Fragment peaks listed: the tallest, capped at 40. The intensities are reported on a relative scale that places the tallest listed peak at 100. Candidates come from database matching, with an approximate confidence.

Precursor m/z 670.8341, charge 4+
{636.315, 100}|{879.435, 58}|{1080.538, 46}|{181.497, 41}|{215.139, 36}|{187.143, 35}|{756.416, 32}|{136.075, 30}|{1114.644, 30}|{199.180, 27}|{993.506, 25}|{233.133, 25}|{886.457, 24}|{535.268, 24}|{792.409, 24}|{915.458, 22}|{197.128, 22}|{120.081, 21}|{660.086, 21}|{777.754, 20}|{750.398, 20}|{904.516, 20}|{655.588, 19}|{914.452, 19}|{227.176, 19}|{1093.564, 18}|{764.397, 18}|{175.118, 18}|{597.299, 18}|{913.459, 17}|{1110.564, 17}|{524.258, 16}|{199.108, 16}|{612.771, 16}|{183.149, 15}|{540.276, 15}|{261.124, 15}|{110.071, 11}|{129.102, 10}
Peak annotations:
y1 +R: 175.118
y4 +C(cam)SL: 535.268
y5 +T: 636.315
y7 +GV: 792.409
y8 +S: 879.435
b2 +LT: 215.139
b2-18: 197.128
a2: 187.143
immonium H: 110.071
immonium Y: 136.075
Best hit: LTTPTYGDLNHLVSAAM(ox)SGVTC(cam)SLR 90%
PTMs: oxidation on M17 and carbamidomethylation on C22
Chemical formula: C113H186N32O39S2
Calculated monoisotopic mass: 2679.2996 Da
Precursor mass error: +2.9 ppm
Precursor neutral mass: 2679.307 Da

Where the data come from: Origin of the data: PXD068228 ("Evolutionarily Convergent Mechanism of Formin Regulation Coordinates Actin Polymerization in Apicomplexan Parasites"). The sample was sourced from Toxoplasma gondii ME49. Conditions of this sample: strain: ME49; extract: in-gel tryptic digest. The proteins had been digested by trypsin. Instrument used: Orbitrap Eclipse.